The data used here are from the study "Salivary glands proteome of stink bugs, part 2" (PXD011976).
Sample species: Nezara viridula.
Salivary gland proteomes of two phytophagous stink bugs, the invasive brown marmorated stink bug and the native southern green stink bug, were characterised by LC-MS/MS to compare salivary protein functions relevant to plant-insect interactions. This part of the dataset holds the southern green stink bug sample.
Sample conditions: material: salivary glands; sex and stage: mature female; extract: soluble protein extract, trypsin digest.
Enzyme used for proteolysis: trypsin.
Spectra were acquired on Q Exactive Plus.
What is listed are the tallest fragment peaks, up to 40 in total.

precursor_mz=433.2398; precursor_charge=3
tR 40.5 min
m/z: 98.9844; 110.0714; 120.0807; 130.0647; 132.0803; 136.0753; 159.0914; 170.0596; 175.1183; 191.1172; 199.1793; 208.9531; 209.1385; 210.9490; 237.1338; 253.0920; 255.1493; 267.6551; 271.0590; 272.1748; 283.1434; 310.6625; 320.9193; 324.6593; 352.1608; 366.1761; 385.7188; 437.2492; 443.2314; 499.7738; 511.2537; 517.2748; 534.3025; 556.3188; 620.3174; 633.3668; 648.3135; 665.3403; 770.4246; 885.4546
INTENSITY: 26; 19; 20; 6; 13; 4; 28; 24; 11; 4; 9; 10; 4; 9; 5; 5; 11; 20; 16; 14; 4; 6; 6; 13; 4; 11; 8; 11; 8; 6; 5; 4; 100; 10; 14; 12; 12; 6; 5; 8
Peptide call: WLIDHVPYVR
Estimated probability: 99%
Mods: none; Chemical formula: C63H92N16O14; Theoretical neutral mass: 1296.6979 Da; Error: -0.2 ppm; Share of listed intensity explained: 60%; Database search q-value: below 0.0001; Protein match: Probable glycerol kinase (NEZAVI_LOCUS2559, A0A9P0GXM5); Protein positions: 157-166; Species: Nezara viridula; Order taken from the database: Y8-V9
Ions assigned: y1 (175.1183) | y3 (437.2492) | y4 (534.3025) | y4^2 (267.6551) | y5 (633.3668) | y6 (770.4246) | y6^2 (385.7188) | y7 (885.4546) | y7^2 (443.2314) | y8^2 (499.7738) | y9^2 (556.3188) | b5 (665.3403) | y4-NH3 (517.2748) | a2 (272.1748) | int(HV-CO) (209.1385) | int(HV) (237.1338) | int(DH) (253.0920) | int(DHV) (352.1608) | int(IDH) (366.1761) | imm H (110.0714) | imm Y (136.0753) | imm W (159.0914)